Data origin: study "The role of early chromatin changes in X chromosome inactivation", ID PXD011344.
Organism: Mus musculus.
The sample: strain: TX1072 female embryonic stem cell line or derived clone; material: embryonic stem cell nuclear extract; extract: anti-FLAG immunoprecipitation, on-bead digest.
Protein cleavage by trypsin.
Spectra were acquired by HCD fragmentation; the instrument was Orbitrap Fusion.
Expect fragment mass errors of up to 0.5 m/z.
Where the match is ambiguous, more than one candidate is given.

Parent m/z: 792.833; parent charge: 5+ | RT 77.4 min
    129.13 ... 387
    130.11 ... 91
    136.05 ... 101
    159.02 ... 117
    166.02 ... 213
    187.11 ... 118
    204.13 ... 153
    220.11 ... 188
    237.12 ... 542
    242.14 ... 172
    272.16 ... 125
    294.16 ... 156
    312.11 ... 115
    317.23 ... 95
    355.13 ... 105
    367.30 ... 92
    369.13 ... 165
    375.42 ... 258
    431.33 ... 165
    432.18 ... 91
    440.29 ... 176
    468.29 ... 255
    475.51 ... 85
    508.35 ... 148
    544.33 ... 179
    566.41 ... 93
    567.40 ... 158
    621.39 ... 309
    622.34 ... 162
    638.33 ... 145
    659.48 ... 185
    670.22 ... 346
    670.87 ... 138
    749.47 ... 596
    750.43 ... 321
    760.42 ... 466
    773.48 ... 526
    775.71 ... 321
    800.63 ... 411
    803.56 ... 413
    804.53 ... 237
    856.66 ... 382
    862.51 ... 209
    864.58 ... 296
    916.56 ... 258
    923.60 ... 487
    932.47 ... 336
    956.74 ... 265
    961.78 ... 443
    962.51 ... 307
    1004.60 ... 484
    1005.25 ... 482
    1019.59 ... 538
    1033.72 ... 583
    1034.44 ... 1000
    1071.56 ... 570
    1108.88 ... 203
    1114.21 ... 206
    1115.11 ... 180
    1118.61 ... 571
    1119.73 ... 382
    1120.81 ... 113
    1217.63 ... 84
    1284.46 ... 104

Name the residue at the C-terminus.
Lysine (K)

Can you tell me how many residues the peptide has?
The peptide is 37 residues long.

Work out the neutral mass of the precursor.
A neutral mass of 3959.129 Da follows from (m/z − 1.00728) × 5.

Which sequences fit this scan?
VHGLTLQISEDSLSNKVLNALKPEKDVDGVTDINLGK, very strong

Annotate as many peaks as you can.
749.47 → b7
1033.72 → y29^3
1071.56 → y30^3
237.12 → b2
923.60 → y26^3
1004.60 → y28^3 or y19-H2O^2
760.42 → y7
961.78 → y27^3
800.63 → y15^2
129.13 → y1-H2O
856.66 → y24^3
750.43 → b7 isotope
621.39 → b6
864.58 → y16^2
956.74 → y18^2
916.56 → y9
375.42 → b7^2
862.51 → b8
1114.21 → y31^3
659.48 → y6
544.33 → y5
431.33 → y4
622.34 → b6 isotope
294.16 → b3
204.13 → y2
508.35 → b5
638.33 → y18^3
187.11 → y2-NH3
159.02 → y3^2
1284.46 → y24^2
317.23 → y3
475.51 → b9^2

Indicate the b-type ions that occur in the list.
b2, b3, b5, b6, b7, b8 and b9.